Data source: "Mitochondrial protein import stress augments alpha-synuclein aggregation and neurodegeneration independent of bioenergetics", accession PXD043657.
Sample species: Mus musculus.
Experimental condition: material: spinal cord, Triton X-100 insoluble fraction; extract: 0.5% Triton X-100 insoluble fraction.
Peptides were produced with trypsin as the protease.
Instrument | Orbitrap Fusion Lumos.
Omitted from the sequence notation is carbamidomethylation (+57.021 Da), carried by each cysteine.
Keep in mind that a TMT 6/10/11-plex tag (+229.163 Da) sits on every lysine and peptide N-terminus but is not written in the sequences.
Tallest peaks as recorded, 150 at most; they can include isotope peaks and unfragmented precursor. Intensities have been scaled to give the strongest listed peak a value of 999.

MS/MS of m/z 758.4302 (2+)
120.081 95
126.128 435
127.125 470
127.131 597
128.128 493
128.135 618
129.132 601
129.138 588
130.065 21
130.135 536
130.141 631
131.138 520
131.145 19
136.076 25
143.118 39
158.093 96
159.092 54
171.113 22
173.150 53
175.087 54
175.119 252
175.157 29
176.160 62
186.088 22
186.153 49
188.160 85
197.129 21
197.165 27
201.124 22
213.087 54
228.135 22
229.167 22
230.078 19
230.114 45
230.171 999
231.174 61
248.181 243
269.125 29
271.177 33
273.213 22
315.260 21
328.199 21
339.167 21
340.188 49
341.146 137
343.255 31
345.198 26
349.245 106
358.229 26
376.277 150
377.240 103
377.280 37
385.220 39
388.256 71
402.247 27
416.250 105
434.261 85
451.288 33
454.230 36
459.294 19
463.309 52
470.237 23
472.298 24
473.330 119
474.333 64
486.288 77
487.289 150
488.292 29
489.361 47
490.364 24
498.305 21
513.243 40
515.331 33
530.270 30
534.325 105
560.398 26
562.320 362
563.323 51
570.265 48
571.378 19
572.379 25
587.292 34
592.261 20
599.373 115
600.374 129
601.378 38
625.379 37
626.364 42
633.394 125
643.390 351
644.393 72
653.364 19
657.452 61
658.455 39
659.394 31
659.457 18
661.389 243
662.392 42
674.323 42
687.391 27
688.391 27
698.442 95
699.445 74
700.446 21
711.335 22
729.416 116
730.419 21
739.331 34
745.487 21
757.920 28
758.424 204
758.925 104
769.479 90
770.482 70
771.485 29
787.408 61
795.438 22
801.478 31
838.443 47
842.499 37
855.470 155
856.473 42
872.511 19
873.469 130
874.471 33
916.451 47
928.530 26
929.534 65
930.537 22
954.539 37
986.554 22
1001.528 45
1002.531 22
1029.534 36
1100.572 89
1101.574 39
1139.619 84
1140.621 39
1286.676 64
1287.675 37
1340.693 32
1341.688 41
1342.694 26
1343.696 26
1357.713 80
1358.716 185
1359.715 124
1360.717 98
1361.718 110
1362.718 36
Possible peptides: {"FGQVPDQLGGLR": "almost certain, 99%"}
Elemental formula: C65[13C]4H111N18[15N]O19 | Calculated mass: 1514.8408 Da | Mass error: +3.3 ppm | Matched intensity: 67% | Backbone bonds with an ion: 8 of 11 | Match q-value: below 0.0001 | Protein: Guanine nucleotide-exchange factor SEC12 (Preb, Q9WUQ2) | Position in protein: 252-263 | Measured neutral mass: 1514.846 Da | Residues whose order the peaks leave open: P5-D6, G9-L11
Peak identities:
ion	m/z
F immonium	120.081
tag reporter	126.128
tag reporter	127.125
tag reporter	127.131
tag reporter	128.128
tag reporter	128.135
tag reporter	129.132
tag reporter	129.138
tag reporter	130.135
tag reporter	130.141
tag reporter	131.138
tag reporter	131.145
y1-NH3	158.093
y1	175.119
internal LGG	228.135
whole tag	230.171
whole tag iso1	231.174
y2-NH3	271.177
y3-NH3	328.199
internal PDQ	341.146
a1	349.245
b1	377.240
y4-NH3	385.220
y4	402.247
b2-H2O	416.250
b2	434.261
internal PDQL	454.230
y5-NH3	498.305
y5	515.331
a3	534.325
b3	562.320
b3 iso1	563.323
y6-NH3	626.364
a4	633.394
y6	643.390
y6 iso1	644.393
b4	661.389
b4 iso1	662.392
parent²⁺	758.424
parent²⁺ iso1	758.925
y8-NH3	838.443
y8	855.470
y8 iso1	856.473
b6	873.469
b6 iso1	874.471
y9	954.539
b7	1001.528
b7 iso1	1002.531
y11	1139.619
Probably co-isolated: WAIELSGPGGGSR, charge 2, m/z 758.41; its peaks: b2 487.289, y6 530.270, y7 587.292, b3 600.374, y8 674.323, b4 729.416, y9 787.408, b5 842.499, y10 916.451, b6 929.534, b7 986.554, y11 1029.534, y12 1100.572, b9 1140.621